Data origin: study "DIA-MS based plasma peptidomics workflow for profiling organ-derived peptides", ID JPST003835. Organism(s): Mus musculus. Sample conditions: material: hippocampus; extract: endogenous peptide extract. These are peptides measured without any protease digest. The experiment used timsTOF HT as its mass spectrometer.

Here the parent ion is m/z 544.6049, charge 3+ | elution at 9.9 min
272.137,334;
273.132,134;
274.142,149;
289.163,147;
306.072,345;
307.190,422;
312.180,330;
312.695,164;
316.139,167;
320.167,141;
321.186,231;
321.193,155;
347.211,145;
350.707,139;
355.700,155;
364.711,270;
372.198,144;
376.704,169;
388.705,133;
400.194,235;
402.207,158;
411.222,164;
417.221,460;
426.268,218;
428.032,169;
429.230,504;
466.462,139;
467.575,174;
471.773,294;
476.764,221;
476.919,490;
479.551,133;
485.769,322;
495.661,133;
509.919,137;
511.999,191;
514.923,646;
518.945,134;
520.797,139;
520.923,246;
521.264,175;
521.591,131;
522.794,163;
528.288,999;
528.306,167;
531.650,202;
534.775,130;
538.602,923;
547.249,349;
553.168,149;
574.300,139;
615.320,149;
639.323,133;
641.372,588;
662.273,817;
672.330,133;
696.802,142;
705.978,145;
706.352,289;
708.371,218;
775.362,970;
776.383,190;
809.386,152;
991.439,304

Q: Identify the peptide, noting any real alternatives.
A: RDQKLSELDDRADA - 99%

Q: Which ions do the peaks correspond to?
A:
y5	547.25
y6	662.27
y7	775.36
y9	991.44
b2	272.14
b3	400.19
b4	528.29
b5	641.37
b5++	321.19
b6++	364.71
b7++	429.23
b8++	485.77
y12-NH3++	672.33
b5-H2O++	312.18
b6-H2O++	355.70
b8-H2O++	476.76
b9-NH3++	534.78
a3	372.20
precursor-H2O+++	538.60

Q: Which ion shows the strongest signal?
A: At m/z 528.288 the ion is b4, which denotes the first 4 residues (RDQK), charge 1+.

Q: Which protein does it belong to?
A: Vesicle-associated membrane protein 1 (Vamp1, Q62442), residues 58 to 71; number of other genes with the same peptide: 2.

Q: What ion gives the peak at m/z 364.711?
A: That peak, m/z 364.711, is b6++: the first 6 residues (RDQKLS), charge 2+.